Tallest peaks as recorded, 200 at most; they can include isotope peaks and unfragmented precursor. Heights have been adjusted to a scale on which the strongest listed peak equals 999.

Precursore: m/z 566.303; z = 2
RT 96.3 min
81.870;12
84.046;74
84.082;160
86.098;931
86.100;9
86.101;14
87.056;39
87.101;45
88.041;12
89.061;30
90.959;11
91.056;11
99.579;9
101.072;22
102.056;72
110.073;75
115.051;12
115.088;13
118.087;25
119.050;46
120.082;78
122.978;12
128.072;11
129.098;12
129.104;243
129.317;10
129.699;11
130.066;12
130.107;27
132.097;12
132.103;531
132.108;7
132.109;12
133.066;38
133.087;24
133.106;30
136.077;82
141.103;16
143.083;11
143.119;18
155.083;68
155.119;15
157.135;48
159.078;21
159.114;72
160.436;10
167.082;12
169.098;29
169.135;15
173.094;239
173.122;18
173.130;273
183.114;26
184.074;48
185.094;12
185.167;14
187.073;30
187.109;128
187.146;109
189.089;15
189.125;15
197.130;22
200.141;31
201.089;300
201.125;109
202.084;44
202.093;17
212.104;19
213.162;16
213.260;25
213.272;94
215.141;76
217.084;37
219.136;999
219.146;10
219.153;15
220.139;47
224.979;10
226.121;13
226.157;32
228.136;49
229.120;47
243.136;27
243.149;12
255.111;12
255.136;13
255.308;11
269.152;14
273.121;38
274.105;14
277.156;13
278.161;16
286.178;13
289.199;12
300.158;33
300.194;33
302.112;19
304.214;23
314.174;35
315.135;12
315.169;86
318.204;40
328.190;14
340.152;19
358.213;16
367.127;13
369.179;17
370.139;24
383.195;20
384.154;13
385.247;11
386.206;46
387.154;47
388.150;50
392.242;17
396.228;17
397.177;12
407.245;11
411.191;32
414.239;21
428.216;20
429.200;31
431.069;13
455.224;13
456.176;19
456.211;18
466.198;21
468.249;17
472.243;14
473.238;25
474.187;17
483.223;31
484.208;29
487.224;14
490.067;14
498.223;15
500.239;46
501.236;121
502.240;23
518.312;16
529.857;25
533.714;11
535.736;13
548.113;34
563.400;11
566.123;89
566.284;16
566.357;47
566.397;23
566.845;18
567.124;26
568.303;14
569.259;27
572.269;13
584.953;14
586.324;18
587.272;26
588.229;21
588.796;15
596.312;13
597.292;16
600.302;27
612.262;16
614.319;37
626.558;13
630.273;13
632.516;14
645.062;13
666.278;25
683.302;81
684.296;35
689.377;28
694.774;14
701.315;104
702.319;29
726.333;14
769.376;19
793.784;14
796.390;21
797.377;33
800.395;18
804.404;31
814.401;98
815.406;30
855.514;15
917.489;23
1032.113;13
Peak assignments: 132.10 = y1 | 219.14 = y2 | 318.20 = y3 | 201.09 = b2 | 314.17 = b3 | 429.20 = b4 | 500.24 = b5 | 587.27 = b6 | 701.32 = b7 | 814.40 = b8 | 201.13 = y2-18 | 300.19 = y3-18 | 411.19 = b4-18 | 569.26 = b6-18 | 683.30 = b7-18 | 684.30 = b7-17 | 796.39 = b8-18 | 797.38 = b8-17 | 173.09 = a2 | 286.18 = a3 | 472.24 = a5 | 159.08 = internal-AS | 159.11 = internal-VS-28 | 169.10 = internal-VS-18 | 184.07 = internal-SN-18 | 185.17 = internal-IV-28 | 187.07 = internal-DA | 187.11 = internal-VS | 200.14 = internal-NI-28 | 202.08 = internal-SN | 213.16 = internal-IV | 215.14 = internal-EI-28 | 228.14 = internal-NI | 229.12 = internal-ID | 243.14 = internal-EI | 255.11 = internal-ASN-18 | 273.12 = internal-ASN | 274.11 = internal-DAS | 300.16 = internal-IDA | 315.17 = internal-SNI | 386.21 = internal-ASNI | 388.15 = internal-DASN | 414.24 = internal-SNIV | 84.05 = E-18 immonium | 86.10 = L/I immonium | 87.06 = N immonium | 88.04 = D immonium | 102.06 = E immonium | 202.09 = b2 iso1 | 220.14 = y2 iso1 | 702.32 = b7 iso1 | 815.41 = b8 iso1
ID: AEIDASNIVSL (99%)
Elemental formula: C48H82N12O19
Calculated monoisotopic mass: 1130.5819 Da
Bonds covered: 9 of 10
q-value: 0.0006
Organism: Homo sapiens
Measured neutral mass: 1130.591 Da

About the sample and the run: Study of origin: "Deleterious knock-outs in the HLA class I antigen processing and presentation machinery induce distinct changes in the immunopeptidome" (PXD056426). The sample originates from Homo sapiens. Recorded for this sample: strain: HAP1; material: cultured cells; extract: HLA class I immunopeptides (W6/32 immunoprecipitation). These are peptides measured without any protease digest. Setup: Q Exactive HF, HCD.